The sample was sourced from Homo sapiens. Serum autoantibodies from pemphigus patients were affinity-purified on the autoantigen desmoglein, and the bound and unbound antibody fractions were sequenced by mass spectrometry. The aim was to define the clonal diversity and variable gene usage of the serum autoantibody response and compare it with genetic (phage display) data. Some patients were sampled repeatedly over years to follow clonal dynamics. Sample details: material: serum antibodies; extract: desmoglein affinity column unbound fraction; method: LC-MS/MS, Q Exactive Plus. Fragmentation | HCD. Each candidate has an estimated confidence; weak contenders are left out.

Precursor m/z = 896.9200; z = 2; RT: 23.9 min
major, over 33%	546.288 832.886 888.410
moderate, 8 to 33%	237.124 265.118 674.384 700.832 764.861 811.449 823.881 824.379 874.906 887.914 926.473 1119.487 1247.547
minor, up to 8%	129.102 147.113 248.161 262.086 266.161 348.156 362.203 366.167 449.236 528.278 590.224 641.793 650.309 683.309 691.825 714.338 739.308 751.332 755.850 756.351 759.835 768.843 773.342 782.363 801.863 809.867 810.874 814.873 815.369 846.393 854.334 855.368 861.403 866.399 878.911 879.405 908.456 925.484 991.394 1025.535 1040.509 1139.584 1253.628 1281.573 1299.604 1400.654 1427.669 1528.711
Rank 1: QTYTC[Carbamidomethyl]NVN[Deamidated]HKPSNTK
Certainty: probable, 95%
Mass error: +2.5 ppm
Intensity explained: 72%
Bond coverage: 14 of 14
Protein: Immunoglobulin heavy constant gamma 3 (IGHG3, P01860)
Position in protein: 79-93
Protein's organism: Homo sapiens
Residues whose order the peaks leave open: none
Peak assignments:
147.113 → y1
248.161 → y2
362.203 → y3
449.236 → y4
546.288 → y5
674.384 → y6
811.449 → y7
926.473 → y8
1025.535 → y9
1139.584 → y10
1299.604 → y11
650.309 → y11^2
1400.654 → y12
700.832 → y12^2
782.363 → y13^2
832.886 → y14^2
1247.547 → b10
773.342 → b13^2
129.102 → y1-H2O
528.278 → y5-H2O
908.456 → y8-H2O
641.793 → y11-NH3^2
691.825 → y12-H2O^2
824.379 → y14-NH3^2
887.914 → precursor-H2O^2
888.410 → precursor-NH3^2
237.124 → internal TY-CO
262.086 → internal TC[Carbamidomethyl]
265.118 → internal TY
266.161 → internal HK
348.156 → internal TYT-H2O
366.167 → internal TYT